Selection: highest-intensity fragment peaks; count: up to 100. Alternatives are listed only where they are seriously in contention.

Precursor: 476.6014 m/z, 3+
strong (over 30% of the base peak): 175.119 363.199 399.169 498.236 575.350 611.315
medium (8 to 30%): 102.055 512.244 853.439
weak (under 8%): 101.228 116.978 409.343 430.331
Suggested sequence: IPWDVLEVISTR [probable]
Mods: none
Formula: C66H106N16O19
Mass error: +0.2 ppm
Explained intensity: 79%
Bonds covered: 5 of 11
Species: Bacillus subtilis
Neutral mass: 1426.782 Da
Residues the ladder does not order: I1-D4, L6-E7, V8-I9, S10-T11
Fragment ions:
363.199  y3
175.119  y1
575.350  y5
611.315  b5
498.236  internal-PWDV
102.055  immonium E
853.439  b7
512.244  b4

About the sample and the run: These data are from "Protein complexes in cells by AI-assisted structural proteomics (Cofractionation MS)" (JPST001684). The specimen is from Bacillus subtilis subsp. subtilis str. 168. Conditions of this sample: strain: 168. Enzymatic digestion was performed using trypsin. The mass spectrometer was Q Exactive.